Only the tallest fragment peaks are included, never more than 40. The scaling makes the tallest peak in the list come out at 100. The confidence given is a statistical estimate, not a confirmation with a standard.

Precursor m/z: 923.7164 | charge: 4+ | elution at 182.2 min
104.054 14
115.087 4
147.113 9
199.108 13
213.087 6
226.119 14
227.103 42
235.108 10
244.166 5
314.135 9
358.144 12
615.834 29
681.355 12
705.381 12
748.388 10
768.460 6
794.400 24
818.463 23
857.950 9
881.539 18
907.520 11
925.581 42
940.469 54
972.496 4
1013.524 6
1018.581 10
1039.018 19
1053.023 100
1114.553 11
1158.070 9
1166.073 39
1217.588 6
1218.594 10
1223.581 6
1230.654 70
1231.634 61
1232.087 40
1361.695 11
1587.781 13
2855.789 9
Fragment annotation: 147.113 y1 | 705.381 y6 | 818.463 y7 | 1018.581 y9 | 1230.654 y11 | 615.834 y11++ | 1361.695 y12 | 681.355 y12++ | 1587.781 y14 | 794.400 y14++ | 1114.553 b10 | 748.388 b13++ | 940.469 b17++ | 1053.023 b19++ | 1166.073 b21++ | 235.108 a2 | 199.108 EP-CO internal | 213.087 PD internal | 226.119 PQ internal | 227.103 EP internal | 314.135 PDT internal | 358.144 PEM internal | 104.054 imm(M)
Peptide matches: {"DFEPERVVAAPQRPGTEPQPEMPDTVLQSETLK": "90%"}
Calculated mass: 3690.8199 Da
Explained intensity: 68%
Bonds covered: 10 of 32
Protein: Mitochondrial proton/calcium exchanger protein (LETM1, O95202)
Protein's organism: Homo sapiens
Order not fixed by the main ion series: D1-A10, P11-R13, P14-E17, P18-Q19, P20-E21, P23-D24, T25-V26, Q28-L32

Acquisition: Sample species: Homo sapiens. Protein cleavage by trypsin. Fragmentation used: HCD.